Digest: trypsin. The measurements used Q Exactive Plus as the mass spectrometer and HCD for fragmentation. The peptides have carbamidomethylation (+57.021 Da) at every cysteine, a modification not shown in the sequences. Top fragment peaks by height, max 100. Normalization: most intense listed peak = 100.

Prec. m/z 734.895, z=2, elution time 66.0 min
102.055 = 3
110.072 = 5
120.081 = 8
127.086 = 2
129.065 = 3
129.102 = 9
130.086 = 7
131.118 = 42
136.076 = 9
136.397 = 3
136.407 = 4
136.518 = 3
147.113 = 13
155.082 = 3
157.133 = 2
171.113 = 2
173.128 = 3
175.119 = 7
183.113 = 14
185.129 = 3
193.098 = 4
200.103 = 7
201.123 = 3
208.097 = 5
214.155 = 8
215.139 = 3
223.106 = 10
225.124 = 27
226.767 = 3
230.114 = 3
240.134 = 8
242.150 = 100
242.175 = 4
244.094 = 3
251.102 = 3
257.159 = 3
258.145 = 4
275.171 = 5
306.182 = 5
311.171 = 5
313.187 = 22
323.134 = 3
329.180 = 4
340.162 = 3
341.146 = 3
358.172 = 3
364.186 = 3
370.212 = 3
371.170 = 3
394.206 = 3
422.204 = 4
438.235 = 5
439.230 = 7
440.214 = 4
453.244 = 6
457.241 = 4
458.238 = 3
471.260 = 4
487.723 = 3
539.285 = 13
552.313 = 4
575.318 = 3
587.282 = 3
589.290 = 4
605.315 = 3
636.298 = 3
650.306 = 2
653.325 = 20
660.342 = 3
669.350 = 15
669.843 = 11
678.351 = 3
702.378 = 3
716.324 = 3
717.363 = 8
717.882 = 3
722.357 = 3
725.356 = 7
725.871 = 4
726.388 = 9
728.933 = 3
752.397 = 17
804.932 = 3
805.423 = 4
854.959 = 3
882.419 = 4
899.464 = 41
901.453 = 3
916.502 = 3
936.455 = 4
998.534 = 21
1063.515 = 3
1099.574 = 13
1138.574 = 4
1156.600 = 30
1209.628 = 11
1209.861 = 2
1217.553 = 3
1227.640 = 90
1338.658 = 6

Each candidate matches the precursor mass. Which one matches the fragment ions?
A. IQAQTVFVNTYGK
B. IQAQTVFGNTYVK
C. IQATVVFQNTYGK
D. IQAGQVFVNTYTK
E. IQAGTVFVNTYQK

E, that is, IQAGTVFVNTYQK. Ion types: b and y; matched: 6 for A, 6 for B, 6 for C, 8 for D and 16 for E.

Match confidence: 99%
Fragment ions:
* 147.113 = y1
* 275.171 = y2
* 438.235 = y3
* 539.285 = y4
* 653.325 = y5
* 752.397 = y6
* 899.464 = y7
* 998.534 = y8
* 1099.574 = y9
* 1156.600 = y10
* 1227.640 = y11
* 678.351 = y12^2+
* 242.150 = b2
* 313.187 = b3
* 370.212 = b4
* 471.260 = b5
* 129.102 = y1-H2O
* 130.086 = y1-NH3
* 257.159 = y2-H2O
* 258.145 = y2-NH3
* 636.298 = y5-NH3
* 1209.628 = y11-H2O
* 605.315 = y11-H2O^2+
* 1338.658 = y12-NH3
* 669.350 = y12-H2O^2+
* 669.843 = y12-NH3^2+
* 225.124 = b2-NH3
* 453.244 = b5-H2O
* 552.313 = b6-H2O
* 214.155 = a2
* 726.388 = p-NH3^2+
* 129.065 = internal-AG
* 173.128 = internal-TV-CO
* 183.113 = internal-TV-H2O
* 200.103 = internal-QA
* 201.123 = internal-TV
* 230.114 = internal-AGT
* 329.180 = internal-AGTV
* 358.172 = internal-QAGT
* 120.081 = immonium F
* 136.076 = immonium Y